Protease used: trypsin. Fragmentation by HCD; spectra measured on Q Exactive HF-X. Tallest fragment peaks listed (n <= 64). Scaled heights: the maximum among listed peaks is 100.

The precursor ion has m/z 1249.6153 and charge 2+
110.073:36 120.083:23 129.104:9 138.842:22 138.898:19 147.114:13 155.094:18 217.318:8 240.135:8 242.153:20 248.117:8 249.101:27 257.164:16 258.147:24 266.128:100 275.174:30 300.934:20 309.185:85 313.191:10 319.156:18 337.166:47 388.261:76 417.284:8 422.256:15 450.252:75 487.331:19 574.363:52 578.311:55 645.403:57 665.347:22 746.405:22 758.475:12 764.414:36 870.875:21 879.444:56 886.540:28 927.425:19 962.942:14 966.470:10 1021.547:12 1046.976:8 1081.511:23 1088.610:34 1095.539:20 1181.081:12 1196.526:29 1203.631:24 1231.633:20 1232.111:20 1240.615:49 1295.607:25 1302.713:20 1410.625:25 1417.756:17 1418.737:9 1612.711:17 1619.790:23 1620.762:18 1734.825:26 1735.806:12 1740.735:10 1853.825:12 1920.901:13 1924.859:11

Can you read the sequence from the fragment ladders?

The neutral mass is 2497.216 Da for the 2+ precursor at m/z 1249.6153.

For the y series, read from the C-terminus and start from water plus a proton (19.018):
y1 147.114: +128.096 = K
y2 275.174: +128.060 = Q
y3 388.261: +113.087 = L/I
y4 487.331: +99.070 = V
y5 574.363: +87.032 = S
y6 645.403: +71.040 = A
y7 758.475: +113.072 = L/I
y8 886.540: +128.065 = Q
y10 1088.610: +202.070 = perhaps A + M, or C + V, or D + S (order unknown)
y11 1203.631: +115.021 = D
y12 1302.713: +99.082 = V
y13 1417.756: +115.043 = D
y 1734.825: +317.069 = a gap of unknown composition
The last y ion falls 763.40 short of MH+, which corresponds to a gap of unknown composition

b series, N-terminal end first, starting from the mass of a proton (1.007):
b2 266.128: +265.121 = perhaps H + Q (order unknown)
b3 337.166: +71.038 = A
b4 450.252: +113.086 = L/I
b5 578.311: +128.059 = Q
b6 665.347: +87.036 = S
b7 764.414: +99.067 = V
b8 879.444: +115.030 = D
b9 966.470: +87.026 = S
b10 1081.511: +115.041 = D
b11 1196.526: +115.015 = D
b12 1295.607: +99.081 = V
b13 1410.625: +115.018 = D
b 1740.735: +330.110 = a gap of unknown composition
b 1853.825: +113.090 = L/I
b 1924.859: +71.034 = A

The steps fix <265.121>ALQSVDSDDVD<202.070>QLASVLQK, where a mass stands for residues that they leave open. L stands for leucine or isoleucine, which have the same mass.

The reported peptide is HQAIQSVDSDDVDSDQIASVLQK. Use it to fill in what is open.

265.121 Da is HQ, whose residues add up to 265.117.
202.070 Da is SD, whose residues add up to 202.059.
The peptide's calculated mass is 2497.193 Da.

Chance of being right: 99%
Fragment matches:
* 110.073 = imm. H
* 129.104 = y(1)-H2O
* 147.114 = y(1)
* 242.153 = internal IQ
* 248.117 = b(2)-H2O
* 249.101 = b(2)-NH3
* 257.164 = y(2)-H2O
* 258.147 = y(2)-NH3
* 266.128 = b(2)
* 275.174 = y(2)
* 313.191 = internal QAI
* 319.156 = b(3)-H2O
* 337.166 = b(3)
* 388.261 = y(3)
* 422.256 = a(4)
* 450.252 = b(4)
* 487.331 = y(4)
* 574.363 = y(5)
* 578.311 = b(5)
* 645.403 = y(6)
* 665.347 = b(6)
* 746.405 = b(7)-H2O
* 758.475 = y(7)
* 764.414 = b(7)
* 870.875 = b(16) 2+
* 879.444 = b(8)
* 886.540 = y(8)
* 927.425 = b(17) 2+
* 962.942 = b(18) 2+
* 966.470 = b(9)
* 1046.976 = b(20)-H2O 2+
* 1081.511 = b(10)
* 1088.610 = y(10)
* 1181.081 = y(22) 2+
* 1196.526 = b(11)
* 1203.631 = y(11)
* 1240.615 = parent-H2O 2+
* 1295.607 = b(12)
* 1302.713 = y(12)
* 1410.625 = b(13)
* 1417.756 = y(13)
* 1612.711 = b(15)
* 1619.790 = y(15)
* 1734.825 = y(16)
* 1740.735 = b(16)
* 1853.825 = b(17)
* 1920.901 = y(18)
* 1924.859 = b(18)